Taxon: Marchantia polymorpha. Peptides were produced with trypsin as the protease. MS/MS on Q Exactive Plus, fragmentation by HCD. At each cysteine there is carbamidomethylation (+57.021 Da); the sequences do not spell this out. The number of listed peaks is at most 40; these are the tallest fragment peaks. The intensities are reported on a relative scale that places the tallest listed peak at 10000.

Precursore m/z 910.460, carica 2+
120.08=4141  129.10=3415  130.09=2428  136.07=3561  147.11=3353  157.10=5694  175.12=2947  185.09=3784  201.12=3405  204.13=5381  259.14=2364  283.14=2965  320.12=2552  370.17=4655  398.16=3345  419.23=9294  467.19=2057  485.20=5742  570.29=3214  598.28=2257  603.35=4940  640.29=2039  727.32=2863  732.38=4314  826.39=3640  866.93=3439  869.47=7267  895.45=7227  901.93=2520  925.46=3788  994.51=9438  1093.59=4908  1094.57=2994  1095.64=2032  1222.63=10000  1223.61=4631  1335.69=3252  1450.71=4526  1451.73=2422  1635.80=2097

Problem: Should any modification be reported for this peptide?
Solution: No, none.

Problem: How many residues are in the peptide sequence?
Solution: Residue count: 17.

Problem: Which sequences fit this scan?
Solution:
  SPGQDIEVVYEAISQGK: very strong

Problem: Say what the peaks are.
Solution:
| m/z | ion |
|---|---|
| 129.10 | y1-H2O |
| 130.09 | y1-NH3 |
| 136.07 | imm Y |
| 147.11 | y1 |
| 157.10 | a2 |
| 185.09 | b2 |
| 201.12 | IS internal |
| 204.13 | y2 |
| 283.14 | PGQ internal |
| 370.17 | b4 |
| 398.16 | PGQD internal |
| 419.23 | y4 |
| 467.19 | b5-H2O |
| 485.20 | b5 |
| 570.29 | a6 |
| 598.28 | b6 |
| 603.35 | y6 |
| 640.29 | PGQDIE internal |
| 727.32 | b7 |
| 732.38 | y7 |
| 826.39 | b8 |
| 866.93 | y16^2+ |
| 895.45 | y8 |
| 901.93 | precursor-NH3^2+ |
| 925.46 | b9 |
| 994.51 | y9 |
| 1093.59 | y10 |
| 1222.63 | y11 |
| 1635.80 | y15 |